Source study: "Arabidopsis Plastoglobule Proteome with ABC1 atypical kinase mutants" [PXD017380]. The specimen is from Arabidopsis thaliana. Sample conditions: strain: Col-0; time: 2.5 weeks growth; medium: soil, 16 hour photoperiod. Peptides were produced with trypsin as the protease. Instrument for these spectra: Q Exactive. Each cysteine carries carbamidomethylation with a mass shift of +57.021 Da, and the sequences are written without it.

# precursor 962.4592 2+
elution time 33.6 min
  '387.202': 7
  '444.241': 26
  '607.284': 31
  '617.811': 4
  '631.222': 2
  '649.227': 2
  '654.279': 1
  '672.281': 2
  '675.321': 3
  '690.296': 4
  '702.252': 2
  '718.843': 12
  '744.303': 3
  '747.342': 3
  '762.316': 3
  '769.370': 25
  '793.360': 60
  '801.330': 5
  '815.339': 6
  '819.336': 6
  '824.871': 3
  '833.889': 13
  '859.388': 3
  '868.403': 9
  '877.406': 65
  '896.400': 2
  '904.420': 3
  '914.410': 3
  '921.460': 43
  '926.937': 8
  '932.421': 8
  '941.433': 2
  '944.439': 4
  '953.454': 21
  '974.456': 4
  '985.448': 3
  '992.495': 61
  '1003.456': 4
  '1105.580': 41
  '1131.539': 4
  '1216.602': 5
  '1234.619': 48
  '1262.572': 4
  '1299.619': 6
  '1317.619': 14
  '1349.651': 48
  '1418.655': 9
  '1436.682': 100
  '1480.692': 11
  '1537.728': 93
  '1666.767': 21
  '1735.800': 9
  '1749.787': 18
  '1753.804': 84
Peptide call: AVSETSDELAKWYGPDR
How sure: very strong, 99%
Calculated monoisotopic mass: 1922.9010 Da; Error: +1.5 ppm; Share of listed intensity explained: 93%; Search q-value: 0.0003; Precursor neutral mass: 1922.904 Da; Order taken from the database: E4-T5, P15-D16
Peak identities:
y3	387.202
y5	607.284
y10 2+	617.811
b7-H2O	672.281
y11 2+	675.321
b7	690.296
y12 2+	718.843
b14 2+	769.370
y6	793.360
b8-H2O	801.330
b8	819.336
y14 2+	833.889
y15-H2O 2+	868.403
y15 2+	877.406
y7-NH3	904.420
b9-H2O	914.410
y7	921.460
y16 2+	926.937
b9	932.421
prec-H2O 2+	953.454
b10-H2O	985.448
y8	992.495
b10	1003.456
y9	1105.580
b11	1131.539
y10-H2O	1216.602
y10	1234.619
b12-H2O	1299.619
b12	1317.619
y11	1349.651
y12-H2O	1418.655
y12	1436.682
b13	1480.692
b14	1537.728
y14	1666.767
y15-H2O	1735.800
b16	1749.787
y15	1753.804